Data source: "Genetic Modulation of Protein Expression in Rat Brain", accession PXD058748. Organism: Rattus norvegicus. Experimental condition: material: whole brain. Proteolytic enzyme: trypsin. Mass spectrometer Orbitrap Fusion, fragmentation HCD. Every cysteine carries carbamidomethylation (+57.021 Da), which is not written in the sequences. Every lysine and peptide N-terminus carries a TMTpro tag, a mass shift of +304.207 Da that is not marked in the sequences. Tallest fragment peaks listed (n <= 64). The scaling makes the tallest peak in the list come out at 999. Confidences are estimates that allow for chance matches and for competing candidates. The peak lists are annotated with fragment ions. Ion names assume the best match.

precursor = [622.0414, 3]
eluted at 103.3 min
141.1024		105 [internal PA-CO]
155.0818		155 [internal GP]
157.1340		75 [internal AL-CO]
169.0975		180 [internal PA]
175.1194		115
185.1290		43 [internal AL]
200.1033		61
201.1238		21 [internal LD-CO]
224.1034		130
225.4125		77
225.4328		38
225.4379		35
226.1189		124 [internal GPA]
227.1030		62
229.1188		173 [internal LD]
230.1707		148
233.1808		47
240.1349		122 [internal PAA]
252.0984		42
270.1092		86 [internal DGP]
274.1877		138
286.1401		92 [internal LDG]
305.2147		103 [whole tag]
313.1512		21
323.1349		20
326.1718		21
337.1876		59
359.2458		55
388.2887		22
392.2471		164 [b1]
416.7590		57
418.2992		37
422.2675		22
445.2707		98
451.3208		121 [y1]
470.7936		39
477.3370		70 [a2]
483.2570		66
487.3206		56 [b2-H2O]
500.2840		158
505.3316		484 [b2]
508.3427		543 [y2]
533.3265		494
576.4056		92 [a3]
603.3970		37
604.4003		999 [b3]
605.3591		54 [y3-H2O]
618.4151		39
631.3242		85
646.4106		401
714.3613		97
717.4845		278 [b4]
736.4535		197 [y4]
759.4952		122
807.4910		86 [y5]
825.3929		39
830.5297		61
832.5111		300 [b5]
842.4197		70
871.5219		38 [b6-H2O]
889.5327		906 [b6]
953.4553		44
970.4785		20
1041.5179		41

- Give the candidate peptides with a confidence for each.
  1) SLVLDGPAALDGK | 99%
Probable second peptide in the scan: LDLIAQQM[Oxidation]MPEVR, 3+, precursor 622.01. Ions: 175.1194 (y1), 274.1877 (y2), 500.2840 (y4), 533.3265 (b2), 631.3242 (y5), 646.4106 (b3), 759.4952 (b4), 830.5297 (b5)